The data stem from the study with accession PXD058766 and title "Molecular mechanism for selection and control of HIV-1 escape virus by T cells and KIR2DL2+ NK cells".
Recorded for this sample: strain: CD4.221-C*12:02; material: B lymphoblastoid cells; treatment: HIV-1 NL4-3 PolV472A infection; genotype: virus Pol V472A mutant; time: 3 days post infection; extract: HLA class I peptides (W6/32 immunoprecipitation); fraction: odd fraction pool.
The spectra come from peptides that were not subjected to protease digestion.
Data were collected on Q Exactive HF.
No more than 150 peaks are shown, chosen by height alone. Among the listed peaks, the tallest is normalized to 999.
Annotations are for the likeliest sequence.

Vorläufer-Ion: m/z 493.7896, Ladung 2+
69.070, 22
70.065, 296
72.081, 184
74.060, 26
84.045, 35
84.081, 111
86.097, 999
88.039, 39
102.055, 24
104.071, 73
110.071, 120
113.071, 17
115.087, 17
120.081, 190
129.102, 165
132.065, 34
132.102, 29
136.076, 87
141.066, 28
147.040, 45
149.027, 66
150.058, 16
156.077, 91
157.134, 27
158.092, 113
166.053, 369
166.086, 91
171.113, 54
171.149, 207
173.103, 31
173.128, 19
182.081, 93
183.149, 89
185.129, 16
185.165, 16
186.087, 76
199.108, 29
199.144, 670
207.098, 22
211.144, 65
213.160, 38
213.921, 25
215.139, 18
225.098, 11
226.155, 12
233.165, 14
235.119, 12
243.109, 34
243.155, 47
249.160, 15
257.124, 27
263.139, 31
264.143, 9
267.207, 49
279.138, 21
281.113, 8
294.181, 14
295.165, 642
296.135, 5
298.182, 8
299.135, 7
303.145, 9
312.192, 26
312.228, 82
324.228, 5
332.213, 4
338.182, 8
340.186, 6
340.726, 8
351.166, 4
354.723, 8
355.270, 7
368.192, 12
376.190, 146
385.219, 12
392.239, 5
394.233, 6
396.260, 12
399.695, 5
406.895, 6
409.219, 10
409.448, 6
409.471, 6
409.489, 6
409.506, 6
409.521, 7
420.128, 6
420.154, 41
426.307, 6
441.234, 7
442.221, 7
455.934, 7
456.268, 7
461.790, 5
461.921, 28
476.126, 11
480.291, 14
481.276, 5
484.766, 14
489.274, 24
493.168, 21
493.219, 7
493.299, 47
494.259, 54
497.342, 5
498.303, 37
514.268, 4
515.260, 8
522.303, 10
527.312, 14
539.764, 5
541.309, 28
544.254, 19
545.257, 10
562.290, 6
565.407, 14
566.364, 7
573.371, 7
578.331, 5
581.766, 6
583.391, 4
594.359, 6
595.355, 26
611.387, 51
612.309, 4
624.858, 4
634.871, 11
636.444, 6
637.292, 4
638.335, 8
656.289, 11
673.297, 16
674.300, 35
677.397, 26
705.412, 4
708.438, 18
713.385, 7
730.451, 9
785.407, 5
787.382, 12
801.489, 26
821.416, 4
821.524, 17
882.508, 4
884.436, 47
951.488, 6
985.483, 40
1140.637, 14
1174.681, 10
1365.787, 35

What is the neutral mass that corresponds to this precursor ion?
The calculation (m/z − 1.00728) × 2 returns 985.565 Da.

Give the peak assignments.
70.065,P immonium
84.081,K-NH3 immonium
86.097,L/I immonium
102.055,y1-CH4SO
158.092,a2
166.053,y1
186.087,b2
215.139,y2-CH4SO
257.124,b3
279.138,y2
324.228,int ILP
354.723,b7++
355.270,int KIL
368.192,b4-NH3
376.190,y3
385.219,b4
426.307,int AKIL
461.790,parent-CH4SO++
480.291,b5-H2O
481.276,b5-NH3
489.274,y4
498.303,b5
583.391,a6
594.359,b6-NH3
611.387,b6
708.438,b7
730.451,y6
801.489,y7
821.524,b8

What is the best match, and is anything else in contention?
NAAKILPIM(ox)
P(correct): 99%
Likely co-fragmented peptide: TPIEGMLSH [z=2] - y1 156.077, b2 199.108, y2 243.109, b3 312.192, b4 441.234, y5 544.254, y6 673.297